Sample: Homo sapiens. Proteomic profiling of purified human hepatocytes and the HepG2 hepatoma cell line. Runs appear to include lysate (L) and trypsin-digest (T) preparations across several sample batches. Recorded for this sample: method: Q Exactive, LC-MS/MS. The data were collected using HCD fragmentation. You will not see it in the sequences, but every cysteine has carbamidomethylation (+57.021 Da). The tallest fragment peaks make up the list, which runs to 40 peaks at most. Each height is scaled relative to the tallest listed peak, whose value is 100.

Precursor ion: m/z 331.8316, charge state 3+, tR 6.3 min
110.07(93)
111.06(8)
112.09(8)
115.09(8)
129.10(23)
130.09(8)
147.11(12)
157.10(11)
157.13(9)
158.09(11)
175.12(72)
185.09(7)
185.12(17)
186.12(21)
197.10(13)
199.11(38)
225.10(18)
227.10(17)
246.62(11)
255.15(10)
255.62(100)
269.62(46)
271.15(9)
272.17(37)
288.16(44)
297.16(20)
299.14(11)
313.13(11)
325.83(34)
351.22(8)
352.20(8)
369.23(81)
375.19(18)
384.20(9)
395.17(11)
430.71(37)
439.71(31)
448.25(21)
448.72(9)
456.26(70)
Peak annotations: y(1) 175.12; y(2) 272.17; y(3) 369.23; y(3)++ 185.12; y(4) 456.26; y(5)++ 297.16; y(7)++ 384.20; y(8)++ 448.72; b(2) 227.10; b(5)++ 269.62; b(6)++ 313.13; y(1)-NH3 158.09; y(2)-NH3 255.15; y(3)-H2O 351.22; y(3)-NH3 352.20; y(5)-H2O++ 288.16; y(7)-H2O++ 375.19; y(8)-H2O++ 439.71; a(2) 199.11; parent-H2O+++ 325.83; internal-SP-CO 157.10; internal-SP 185.09; internal-SH-CO 197.10; internal-SH 225.10; imm. H 110.07; imm. R-NH3 112.09
Sequence: PESSHSPPR
Estimated confidence: confident, 99%
Formula: C41H64N14O15
Calculated mass: 992.4676 Da
Intensity explained: 72%
Source protein: Ubiquinone biosynthesis protein COQ9, mitochondrial (COQ9, O75208)
Protein's organism: Homo sapiens